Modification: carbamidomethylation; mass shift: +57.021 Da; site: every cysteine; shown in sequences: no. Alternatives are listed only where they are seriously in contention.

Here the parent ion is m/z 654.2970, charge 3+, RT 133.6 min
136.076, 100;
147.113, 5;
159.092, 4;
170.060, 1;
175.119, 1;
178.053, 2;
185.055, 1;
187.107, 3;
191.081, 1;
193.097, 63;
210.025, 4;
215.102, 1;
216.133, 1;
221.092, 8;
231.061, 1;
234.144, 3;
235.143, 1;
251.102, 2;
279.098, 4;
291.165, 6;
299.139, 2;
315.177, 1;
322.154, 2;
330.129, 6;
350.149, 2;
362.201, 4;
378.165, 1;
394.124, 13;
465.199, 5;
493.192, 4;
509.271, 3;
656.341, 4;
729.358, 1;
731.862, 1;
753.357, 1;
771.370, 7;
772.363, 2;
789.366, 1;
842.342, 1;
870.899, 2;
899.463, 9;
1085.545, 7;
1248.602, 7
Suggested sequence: GYYDDVYWKDFFAGSK (prob. 0.99)
Theoretical neutral mass: 1959.8679 Da | Precursor error: +0.6 ppm | Matched intensity: 91% | Cleavages seen: 13 of 15 | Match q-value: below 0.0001 | Species: Leishmania tarentolae | Precursor neutral mass: 1959.869 Da | Residues the ladder does not order: G1-Y2, D5-V6
Ions assigned: y1 (147.113), y2 (234.144), y3 (291.165), y4 (362.201), y5 (509.271), y6 (656.341), y7 (771.370), y8 (899.463), y9 (1085.545), y10 (1248.602), y12(2+) (731.862), y13(2+) (789.366), y14(2+) (870.899), b2 (221.092), y2-H2O (216.133), y7-H2O (753.357), a2 (193.097), internal-DV-CO (187.107), internal-DV (215.102), internal-DD (231.061), internal-YD-CO (251.102), internal-YD (279.098), internal-YW-CO (322.154), internal-DDV (330.129), internal-YW (350.149), internal-DVY (378.165), internal-YDD (394.124), internal-YDDV (493.192), Y immonium (136.076), W immonium (159.092)

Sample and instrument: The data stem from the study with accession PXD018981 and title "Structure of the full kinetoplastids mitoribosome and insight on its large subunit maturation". Species in the dataset: Leishmania tarentolae and Trypanosoma cruzi cruzi. Proteolytic enzyme: trypsin. The spectra were recorded on Q Exactive.